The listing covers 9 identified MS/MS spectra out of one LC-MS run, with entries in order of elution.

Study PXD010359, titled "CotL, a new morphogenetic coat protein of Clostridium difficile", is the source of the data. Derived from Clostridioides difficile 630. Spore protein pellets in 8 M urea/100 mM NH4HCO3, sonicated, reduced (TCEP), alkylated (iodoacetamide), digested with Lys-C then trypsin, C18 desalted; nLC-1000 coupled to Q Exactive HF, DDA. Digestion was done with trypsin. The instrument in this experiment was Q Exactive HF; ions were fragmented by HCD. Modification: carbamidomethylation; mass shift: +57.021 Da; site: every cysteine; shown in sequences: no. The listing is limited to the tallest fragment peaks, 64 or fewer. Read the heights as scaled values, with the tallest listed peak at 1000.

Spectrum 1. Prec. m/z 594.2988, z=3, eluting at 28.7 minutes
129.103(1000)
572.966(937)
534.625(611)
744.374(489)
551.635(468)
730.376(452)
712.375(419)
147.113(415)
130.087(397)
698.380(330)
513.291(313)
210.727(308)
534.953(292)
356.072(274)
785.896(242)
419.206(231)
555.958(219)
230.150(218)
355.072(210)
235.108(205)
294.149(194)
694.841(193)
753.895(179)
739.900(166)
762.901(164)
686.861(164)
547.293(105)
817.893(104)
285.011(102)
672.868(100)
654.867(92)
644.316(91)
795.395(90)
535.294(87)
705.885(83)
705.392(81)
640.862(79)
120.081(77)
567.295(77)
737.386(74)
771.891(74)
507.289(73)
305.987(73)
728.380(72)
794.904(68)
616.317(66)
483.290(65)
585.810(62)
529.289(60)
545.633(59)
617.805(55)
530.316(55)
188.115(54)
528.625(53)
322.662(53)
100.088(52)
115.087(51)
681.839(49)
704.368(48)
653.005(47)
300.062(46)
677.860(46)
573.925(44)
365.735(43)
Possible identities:
* DFRPQM[Oxidation]STVRPGVM[Oxidation]K 90%
Share of listed intensity explained: 44%
Protein: Electron transfer flavoprotein subunit alpha (etfA3, Q18AQ5)
Species: Clostridioides difficile
Ion assignments: y1-H2O+ = 129.103, precursor-CH4SO+++ = 572.966, b13++ = 744.374, y1+ = 147.113, y1-NH3+ = 130.087, b3+ = 419.206, y14+++ = 555.958, y2-CH4SO+ = 230.150, a2+ = 235.108, y2+ = 294.149, b12++ = 694.841, y5+ = 547.293, b14++ = 817.893, b5+ = 644.316, imm. F = 120.081, a5+ = 616.317, y5-CH4SO+ = 483.290, internal FRPQ = 529.289, b10++ = 617.805, b5++ = 322.662

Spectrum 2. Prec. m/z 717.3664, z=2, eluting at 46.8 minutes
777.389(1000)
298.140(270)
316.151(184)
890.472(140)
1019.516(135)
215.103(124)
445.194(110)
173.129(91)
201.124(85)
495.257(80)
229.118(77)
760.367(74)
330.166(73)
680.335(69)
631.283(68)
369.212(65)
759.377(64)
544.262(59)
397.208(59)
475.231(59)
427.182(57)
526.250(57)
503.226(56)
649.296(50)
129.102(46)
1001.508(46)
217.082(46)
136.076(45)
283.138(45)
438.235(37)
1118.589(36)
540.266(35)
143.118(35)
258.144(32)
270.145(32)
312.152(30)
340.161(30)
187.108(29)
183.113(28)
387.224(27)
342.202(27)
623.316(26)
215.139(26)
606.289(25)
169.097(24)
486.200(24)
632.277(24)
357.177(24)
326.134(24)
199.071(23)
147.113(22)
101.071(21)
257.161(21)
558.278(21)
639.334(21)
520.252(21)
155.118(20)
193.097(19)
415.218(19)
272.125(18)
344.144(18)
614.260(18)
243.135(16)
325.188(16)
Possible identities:
* VDTVEIPGQGYQK 99%
Share of listed intensity explained: 83%
Protein: Hydrolase, NUDIX family (nudF, Q18B82)
Species: Clostridioides difficile
Ion assignments: y7+ = 777.389, b3-H2O+ = 298.140, b3+ = 316.151, y8+ = 890.472, y9+ = 1019.516, b2+ = 215.103, internal DTVE = 445.194, internal TV-CO = 173.129, internal TV = 201.124, y4+ = 495.257, internal VE = 229.118, y7-NH3+ = 760.367, internal TVE = 330.166, y6+ = 680.335, internal PGQGYQ = 631.283, b5+ = 544.262, b4-H2O+ = 397.208, b5-H2O+ = 526.250, internal PGQGY = 503.226, y1-H2O+ = 129.102, y9-H2O+ = 1001.508, internal DT = 217.082, imm. Y = 136.076, internal PGQ = 283.138, y3+ = 438.235, y10+ = 1118.589, y2-NH3+ = 258.144, internal PGQG = 340.161, a2+ = 187.108, internal TV-H2O = 183.113, a4+ = 387.224, internal VEI = 342.202, y5+ = 623.316, internal EI-CO = 215.139, y5-NH3+ = 606.289, internal DT-H2O = 199.071, y1+ = 147.113, imm. Q = 101.071, y2-H2O+ = 257.161, b6-H2O+ = 639.334, b4+ = 415.218, internal EI = 243.135

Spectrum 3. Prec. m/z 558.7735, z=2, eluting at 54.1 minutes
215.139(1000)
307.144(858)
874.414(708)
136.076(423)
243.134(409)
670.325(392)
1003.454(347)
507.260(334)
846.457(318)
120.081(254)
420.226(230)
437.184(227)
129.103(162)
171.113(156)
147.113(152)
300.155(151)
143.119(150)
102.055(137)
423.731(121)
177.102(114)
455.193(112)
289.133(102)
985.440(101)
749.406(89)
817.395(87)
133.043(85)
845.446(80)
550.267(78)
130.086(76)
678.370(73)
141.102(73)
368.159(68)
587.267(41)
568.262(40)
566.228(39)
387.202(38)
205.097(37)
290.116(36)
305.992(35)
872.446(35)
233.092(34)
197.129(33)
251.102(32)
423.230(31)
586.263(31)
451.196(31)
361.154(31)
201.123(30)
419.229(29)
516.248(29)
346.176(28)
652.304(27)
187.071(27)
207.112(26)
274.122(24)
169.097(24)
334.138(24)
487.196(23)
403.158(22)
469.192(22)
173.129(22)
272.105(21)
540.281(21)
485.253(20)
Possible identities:
* IEGFYSICK 99%
Share of listed intensity explained: 78%
Protein: endopeptidase La (CD630_05640, Q189A7)
Species: Clostridioides difficile
Ion assignments: a2+ = 215.139, y2+ = 307.144, y7+ = 874.414, imm. Y = 136.076, b2+ = 243.134, y5+ = 670.325, y8+ = 1003.454, y4+ = 507.260, imm. F = 120.081, y3+ = 420.226, y1-H2O+ = 129.103, y1+ = 147.113, b3+ = 300.155, imm. E = 102.055, internal GF-CO = 177.102, internal GFYS = 455.193, y2-H2O+ = 289.133, y8-H2O+ = 985.440, y6+ = 817.395, imm. C(cam) = 133.043, precursor-NH3++ = 550.267, y1-NH3+ = 130.086, internal GFY = 368.159, internal GF = 205.097, y2-NH3+ = 290.116, internal YS-H2O = 233.092, internal YS = 251.102, internal SIC = 361.154, internal SI = 201.123, internal EG = 187.071, internal IC = 274.122, internal EGF = 334.138, internal SI-CO = 173.129

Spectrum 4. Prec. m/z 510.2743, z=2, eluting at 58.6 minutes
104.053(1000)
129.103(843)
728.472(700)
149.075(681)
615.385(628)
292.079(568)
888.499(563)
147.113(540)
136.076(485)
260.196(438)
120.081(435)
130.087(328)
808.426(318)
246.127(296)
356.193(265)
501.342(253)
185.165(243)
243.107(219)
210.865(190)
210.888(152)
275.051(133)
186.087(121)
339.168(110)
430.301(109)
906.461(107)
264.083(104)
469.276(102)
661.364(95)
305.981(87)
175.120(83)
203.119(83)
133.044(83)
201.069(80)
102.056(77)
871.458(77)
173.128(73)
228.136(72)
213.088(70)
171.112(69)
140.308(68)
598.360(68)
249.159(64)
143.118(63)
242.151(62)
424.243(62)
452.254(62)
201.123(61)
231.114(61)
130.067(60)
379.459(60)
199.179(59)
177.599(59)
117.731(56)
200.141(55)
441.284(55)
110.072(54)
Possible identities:
* MCINAGILK 99%
Share of listed intensity explained: 61%
Protein: dCMP deaminase (CD630_34770, Q180X5)
Species: Clostridioides difficile
Ion assignments: imm. M = 104.053, y1-H2O+ = 129.103, y7+ = 728.472, y6+ = 615.385, b2+ = 292.079, y8+ = 888.499, y1+ = 147.113, y2+ = 260.196, y1-NH3+ = 130.087, internal INAG = 356.193, y5+ = 501.342, internal NAG = 243.107, internal NA = 186.087, y4+ = 430.301, a2+ = 264.083, imm. C(cam) = 133.044, y8-NH3+ = 871.458, internal IN = 228.136, internal GI = 171.112, y6-NH3+ = 598.360, internal GI-CO = 143.118, internal AGI = 242.151, internal IN-CO = 200.141

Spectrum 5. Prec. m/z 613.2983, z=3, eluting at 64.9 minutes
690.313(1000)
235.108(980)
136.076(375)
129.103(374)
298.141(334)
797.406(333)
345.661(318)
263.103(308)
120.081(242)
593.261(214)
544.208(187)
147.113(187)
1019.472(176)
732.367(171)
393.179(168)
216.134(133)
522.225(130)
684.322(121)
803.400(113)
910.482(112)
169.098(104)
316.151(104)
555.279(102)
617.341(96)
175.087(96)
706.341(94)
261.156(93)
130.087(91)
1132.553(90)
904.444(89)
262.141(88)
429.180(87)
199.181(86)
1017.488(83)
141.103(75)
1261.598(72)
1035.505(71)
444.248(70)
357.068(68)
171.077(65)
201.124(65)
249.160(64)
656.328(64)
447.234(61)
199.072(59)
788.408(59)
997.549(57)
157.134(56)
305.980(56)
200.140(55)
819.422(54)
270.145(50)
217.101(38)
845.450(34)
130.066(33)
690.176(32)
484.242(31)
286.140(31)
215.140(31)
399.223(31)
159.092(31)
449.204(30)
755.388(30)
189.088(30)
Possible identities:
* DFVSKELDTLPAEMDK 99%
Share of listed intensity explained: 69%
Protein: Acyl-CoA dehydrogenase, short-chain specific (acdB, Q188I5)
Species: Clostridioides difficile
Ion assignments: y6+ = 690.313, a2+ = 235.108, y1-H2O+ = 129.103, internal PAE = 298.141, y6++ = 345.661, b2+ = 263.103, imm. F = 120.081, y5+ = 593.261, internal PAEMD = 544.208, y1+ = 147.113, y9+ = 1019.472, y3+ = 393.179, internal SK = 216.134, y4+ = 522.225, y7+ = 803.400, internal PA = 169.098, b6+ = 706.341, y1-NH3+ = 130.087, y10+ = 1132.553, y8+ = 904.444, y2+ = 262.141, internal PAEM = 429.180, b9-H2O+ = 1017.488, internal PA-CO = 141.103, y11+ = 1261.598, b9+ = 1035.505, internal VSKE = 444.248, y14++ = 788.408, b7+ = 819.422, internal TL = 215.140, b4+ = 449.204

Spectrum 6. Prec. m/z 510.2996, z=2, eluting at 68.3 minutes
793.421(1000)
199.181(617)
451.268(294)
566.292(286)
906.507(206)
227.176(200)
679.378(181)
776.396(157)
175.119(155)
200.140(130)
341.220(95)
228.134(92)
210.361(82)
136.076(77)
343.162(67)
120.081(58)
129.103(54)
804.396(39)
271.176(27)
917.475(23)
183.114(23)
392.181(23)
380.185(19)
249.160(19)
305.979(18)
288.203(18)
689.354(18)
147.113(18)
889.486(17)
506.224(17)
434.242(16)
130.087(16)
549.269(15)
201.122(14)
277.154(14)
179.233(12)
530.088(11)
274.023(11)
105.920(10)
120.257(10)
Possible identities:
* LLNIDYIR 99%
Share of listed intensity explained: 89%
Protein: Cobalt-precorrin-6A reductase (cbiJ, Q180S1)
Species: Clostridioides difficile
Ion assignments: y6+ = 793.421, a2+ = 199.181, y3+ = 451.268, y4+ = 566.292, y7+ = 906.507, b2+ = 227.176, y5+ = 679.378, y6-NH3+ = 776.396, y1+ = 175.119, internal LN-CO = 200.140, b3+ = 341.220, internal LN = 228.134, imm. Y = 136.076, internal NID = 343.162, y2-NH3+ = 271.176, internal IDY = 392.181, internal YI-CO = 249.160, y2+ = 288.203, y7-NH3+ = 889.486, internal NIDY = 506.224, y3-NH3+ = 434.242, y4-NH3+ = 549.269, internal YI = 277.154

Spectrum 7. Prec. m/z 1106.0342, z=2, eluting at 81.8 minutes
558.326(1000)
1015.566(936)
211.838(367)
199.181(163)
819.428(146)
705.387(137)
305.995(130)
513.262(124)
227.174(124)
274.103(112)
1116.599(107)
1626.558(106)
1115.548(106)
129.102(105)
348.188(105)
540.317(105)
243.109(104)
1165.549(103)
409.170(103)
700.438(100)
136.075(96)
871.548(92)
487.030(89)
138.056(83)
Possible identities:
* IISEGYMDDATPVNFPLNSK 90%
Share of listed intensity explained: 68%
Protein: Solute-binding lipoprotein (CD630_11310, Q18AZ4)
Species: Clostridioides difficile
Ion assignments: y5+ = 558.326, y9+ = 1015.566, a2+ = 199.181, y7+ = 819.428, y6+ = 705.387, b2+ = 227.174, internal SEG = 274.103, y10+ = 1116.599, y1-H2O+ = 129.102, y3+ = 348.188, y5-H2O+ = 540.317, imm. Y = 136.075

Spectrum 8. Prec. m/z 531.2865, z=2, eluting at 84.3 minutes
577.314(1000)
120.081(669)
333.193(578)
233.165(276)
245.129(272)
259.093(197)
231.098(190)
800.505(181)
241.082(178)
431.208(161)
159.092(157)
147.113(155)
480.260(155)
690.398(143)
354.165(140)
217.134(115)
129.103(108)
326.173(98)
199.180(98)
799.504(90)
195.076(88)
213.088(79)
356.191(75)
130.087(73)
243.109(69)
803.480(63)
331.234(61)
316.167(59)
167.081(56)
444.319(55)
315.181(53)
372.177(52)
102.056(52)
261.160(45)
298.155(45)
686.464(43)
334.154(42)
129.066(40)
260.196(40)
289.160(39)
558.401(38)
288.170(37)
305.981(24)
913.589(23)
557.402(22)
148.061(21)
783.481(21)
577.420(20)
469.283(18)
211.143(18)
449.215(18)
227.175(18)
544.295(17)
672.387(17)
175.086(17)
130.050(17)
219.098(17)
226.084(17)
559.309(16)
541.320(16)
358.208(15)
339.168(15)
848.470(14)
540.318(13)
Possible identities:
* EEIIPFWK 99%
Share of listed intensity explained: 73%
Ion assignments: y4+ = 577.314, imm. F = 120.081, y2+ = 333.193, internal PF = 245.129, b2+ = 259.093, a2+ = 231.098, b2-H2O+ = 241.082, internal PFW = 431.208, imm. W = 159.092, y1+ = 147.113, y3+ = 480.260, y5+ = 690.398, b3-H2O+ = 354.165, internal PF-CO = 217.134, y1-H2O+ = 129.103, internal II-CO = 199.180, y1-NH3+ = 130.087, y6+ = 803.480, y2-NH3+ = 316.167, y2-H2O+ = 315.181, b3+ = 372.177, a1+ = 102.056, internal FW = 334.154, y4++ = 289.160, internal IP = 211.143, internal II = 227.175, internal IPFW = 544.295
Probably co-isolated: FLNQLLALK/2 at m/z 530.33, with y2+ = 260.196, b2+ = 261.160, y3+ = 331.234, y4+ = 444.319, y5+ = 557.402, y7+ = 799.504

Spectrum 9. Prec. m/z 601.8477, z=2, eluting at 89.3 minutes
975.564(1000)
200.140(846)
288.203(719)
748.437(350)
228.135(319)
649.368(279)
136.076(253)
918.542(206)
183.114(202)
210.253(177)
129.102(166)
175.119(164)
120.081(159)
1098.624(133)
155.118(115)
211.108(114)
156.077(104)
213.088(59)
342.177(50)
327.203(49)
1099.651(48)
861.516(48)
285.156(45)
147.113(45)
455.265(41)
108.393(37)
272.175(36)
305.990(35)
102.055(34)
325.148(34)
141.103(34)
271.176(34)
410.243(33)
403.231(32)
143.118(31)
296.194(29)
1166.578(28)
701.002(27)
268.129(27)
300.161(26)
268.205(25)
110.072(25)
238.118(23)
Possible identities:
* NLGGLVFVDLR 99%
Share of listed intensity explained: 72%
Protein: Aspartate--tRNA ligase (aspS, Q183H4)
Species: Clostridioides difficile
Ion assignments: y9+ = 975.564, a2+ = 200.140, y2+ = 288.203, y6+ = 748.437, b2+ = 228.135, y5+ = 649.368, y8+ = 918.542, y1+ = 175.119, imm. F = 120.081, b2-NH3+ = 211.108, b4+ = 342.177, internal GGLV = 327.203, y7+ = 861.516, b3+ = 285.156, b5+ = 455.265, b4-NH3+ = 325.148, y2-NH3+ = 271.176, y3+ = 403.231, b3-NH3+ = 268.129